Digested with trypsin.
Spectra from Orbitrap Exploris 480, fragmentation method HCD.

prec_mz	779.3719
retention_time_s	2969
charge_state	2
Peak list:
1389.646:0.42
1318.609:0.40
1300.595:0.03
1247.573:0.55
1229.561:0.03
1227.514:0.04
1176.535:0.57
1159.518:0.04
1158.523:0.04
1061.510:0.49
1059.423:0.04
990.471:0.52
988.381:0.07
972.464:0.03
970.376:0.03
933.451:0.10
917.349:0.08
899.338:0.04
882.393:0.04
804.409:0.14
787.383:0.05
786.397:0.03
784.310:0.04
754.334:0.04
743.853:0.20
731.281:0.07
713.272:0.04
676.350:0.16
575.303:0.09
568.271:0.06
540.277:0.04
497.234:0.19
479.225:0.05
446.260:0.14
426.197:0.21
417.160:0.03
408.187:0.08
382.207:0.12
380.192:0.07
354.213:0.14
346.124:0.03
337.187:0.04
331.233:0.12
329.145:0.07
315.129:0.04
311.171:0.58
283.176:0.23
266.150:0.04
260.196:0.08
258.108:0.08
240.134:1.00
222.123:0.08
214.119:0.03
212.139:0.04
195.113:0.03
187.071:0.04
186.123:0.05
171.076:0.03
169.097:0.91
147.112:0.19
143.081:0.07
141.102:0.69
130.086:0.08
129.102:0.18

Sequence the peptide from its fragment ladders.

Since the precursor at m/z 779.3719 has charge 2+, its neutral mass is 1556.729 Da.

Beginning at water plus a proton (19.018), read the y ions from the C-terminus:
y1 147.112: +128.094 = K
y2 260.196: +113.084 = L/I
y3 331.233: +71.037 = A
y4 446.260: +115.027 = D
y5 575.303: +129.043 = E
y6 676.350: +101.047 = T
y7 804.409: +128.059 = Q
y8 933.451: +129.042 = E
y9 990.471: +57.020 = G
y10 1061.510: +71.039 = A
y11 1176.535: +115.025 = D
y12 1247.573: +71.038 = A
y13 1318.609: +71.036 = A
y14 1389.646: +71.037 = A
The last y ion falls 168.09 short of MH+, which corresponds to a gap, perhaps A + P

The b series goes from the N-terminus, and its starting value is a proton (1.007):
b2 169.097: +168.090 = a gap, perhaps A + P
b3 240.134: +71.037 = A
b4 311.171: +71.037 = A
b5 382.207: +71.036 = A
b6 497.234: +115.027 = D
b7 568.271: +71.037 = A
b(n) 754.334: +186.063 = a gap, perhaps W, or A + D, or E + G
b(n) 882.393: +128.059 = Q
b(n) 1227.514: +345.121 = a stretch that the mass alone does not identify
Interval from the last b ion to the full peptide (MH+ less H2O): 312.21 = a gap consistent with R + R

Putting the steps together: [gap 168.090]AAADAGEQTEDALK. This is not a full sequence. L is written for L/I.

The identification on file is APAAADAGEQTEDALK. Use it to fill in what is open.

168.090: AP, 168.090 by calculation
The peptide's calculated mass is 1556.732 Da.

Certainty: almost certain, 99%
Peaks accounted for: b3 240.134; b2 169.097; a2 141.102; b4 311.171; y11 1176.535; y12 1247.573; y9 990.471; y10 1061.510; y14 1389.646; y13 1318.609; a4 283.176; int(PAAAD) 426.197; y15²⁺ 743.853; y1 147.112; b6 497.234; y1-H2O 129.102; y6 676.350; y4 446.260; y7 804.409; a5 354.213; y3 331.233; b5 382.207; y8 933.451; y5 575.303; y2 260.196; int(EQ) 258.108; y1-NH3 130.086; b3-H2O 222.123; int(AA) 143.081; int(AAAD) 329.145; b7 568.271; y7-NH3 787.383; b6-H2O 479.225; int(AD) 187.071; y11-NH3 1159.518; b10 882.393; b13 1227.514; a7 540.277; b9 754.334; int(GEQ) 315.129; y11-H2O 1158.523; a3 212.139; y13-H2O 1300.595; int(TED) 346.124; y9-H2O 972.464; y7-H2O 786.397; y12-H2O 1229.561; int(AAA) 214.119; int(TEDA) 417.160